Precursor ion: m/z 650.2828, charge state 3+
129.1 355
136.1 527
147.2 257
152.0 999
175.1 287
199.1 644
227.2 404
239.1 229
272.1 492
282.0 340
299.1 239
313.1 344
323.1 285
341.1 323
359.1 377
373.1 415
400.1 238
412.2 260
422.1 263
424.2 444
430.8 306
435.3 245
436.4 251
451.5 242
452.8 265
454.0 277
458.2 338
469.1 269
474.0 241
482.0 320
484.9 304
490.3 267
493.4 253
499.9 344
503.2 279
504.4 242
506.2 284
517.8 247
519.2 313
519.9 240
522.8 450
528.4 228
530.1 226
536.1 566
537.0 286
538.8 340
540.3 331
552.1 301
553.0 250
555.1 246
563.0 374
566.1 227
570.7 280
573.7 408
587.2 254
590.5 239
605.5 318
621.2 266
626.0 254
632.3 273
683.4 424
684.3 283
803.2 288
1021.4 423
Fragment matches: 175.1: y1 +R, 272.1: y2 +P, 373.1: y3 +T, 536.1: y4 +Y, 683.4: y5 +F, 227.2: b2 +LL, 435.3: b9-H2O²⁺, 199.1: a2, 136.1: imm Y
Best match: LLGSENDTGS[Phospho]PDFYTPR
Est. probability: 0.60
Close rivals: LLGS[Phospho]ENDTGSPDFYTPR [0.35]
Species: Mus musculus
Precursor neutral mass: 1947.827 Da

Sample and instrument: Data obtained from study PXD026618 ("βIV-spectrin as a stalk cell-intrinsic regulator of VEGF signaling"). The sample comes from Mus musculus. Recorded for this sample: material: endothelial cells; extract: phosphopeptide enrichment, Fe-NTA. Mass spectrometer used: Orbitrap Fusion Lumos. Fragment m/z values are accurate only to about 0.5.